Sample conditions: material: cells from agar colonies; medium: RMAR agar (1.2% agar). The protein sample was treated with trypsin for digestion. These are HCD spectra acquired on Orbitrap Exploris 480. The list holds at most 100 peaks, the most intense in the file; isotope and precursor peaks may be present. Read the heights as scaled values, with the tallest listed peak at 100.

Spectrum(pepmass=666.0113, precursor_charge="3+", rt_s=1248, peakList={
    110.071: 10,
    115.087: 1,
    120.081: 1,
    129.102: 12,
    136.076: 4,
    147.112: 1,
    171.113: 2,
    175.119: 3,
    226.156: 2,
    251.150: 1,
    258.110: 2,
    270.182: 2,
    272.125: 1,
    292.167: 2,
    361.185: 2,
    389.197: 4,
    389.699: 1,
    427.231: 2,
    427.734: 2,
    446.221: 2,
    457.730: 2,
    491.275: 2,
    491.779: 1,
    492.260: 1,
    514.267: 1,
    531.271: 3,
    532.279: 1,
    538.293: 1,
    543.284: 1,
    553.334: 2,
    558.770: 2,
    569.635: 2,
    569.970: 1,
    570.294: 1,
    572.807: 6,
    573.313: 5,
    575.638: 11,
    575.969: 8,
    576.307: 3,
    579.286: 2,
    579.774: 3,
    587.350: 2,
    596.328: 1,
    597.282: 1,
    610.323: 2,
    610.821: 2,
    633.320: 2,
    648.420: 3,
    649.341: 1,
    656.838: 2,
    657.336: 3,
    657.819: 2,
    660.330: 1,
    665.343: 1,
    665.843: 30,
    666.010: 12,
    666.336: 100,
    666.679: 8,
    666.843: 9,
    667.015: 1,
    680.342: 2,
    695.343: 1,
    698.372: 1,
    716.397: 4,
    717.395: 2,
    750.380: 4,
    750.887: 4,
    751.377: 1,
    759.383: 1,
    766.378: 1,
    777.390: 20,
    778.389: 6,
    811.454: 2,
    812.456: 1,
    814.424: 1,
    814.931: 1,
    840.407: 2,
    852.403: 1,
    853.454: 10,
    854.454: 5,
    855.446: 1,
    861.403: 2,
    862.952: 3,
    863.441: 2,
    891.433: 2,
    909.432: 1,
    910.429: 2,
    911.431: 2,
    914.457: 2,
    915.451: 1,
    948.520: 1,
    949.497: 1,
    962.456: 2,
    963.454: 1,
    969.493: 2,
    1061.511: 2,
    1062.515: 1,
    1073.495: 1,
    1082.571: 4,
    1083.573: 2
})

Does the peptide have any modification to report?
No modifications to list.

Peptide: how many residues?
Residues: 18.

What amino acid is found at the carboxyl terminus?
R (arginine).

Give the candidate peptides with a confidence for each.
1) VGDPKTELELHPTSPGYR, probability 99%

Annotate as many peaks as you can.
{"110.071": "Imm-H", "129.102": "a2", "136.076": "Imm-Y", "175.119": "y1", "272.125": "b3", "389.197": "y7^2", "389.699": "y7^2 iso1", "457.730": "y8^2", "492.260": "y4", "514.267": "y9^2", "575.638": "y15^3", "575.969": "y15^3 iso1", "576.307": "y15^3 iso2", "579.286": "y5", "610.323": "b11^2", "610.821": "b11^2 iso1", "660.330": "precursor-NH3^3", "666.010": "precursor^3", "680.342": "y6", "698.372": "internal PKTELE", "750.380": "y13^2", "750.887": "y13^2 iso1", "759.383": "y7-H2O", "777.390": "y7", "778.389": "y7 iso1", "814.424": "y14^2", "814.931": "y14^2 iso1", "862.952": "y15^2", "914.457": "y8", "969.493": "b9", "1082.571": "b10", "1083.573": "b10 iso1"}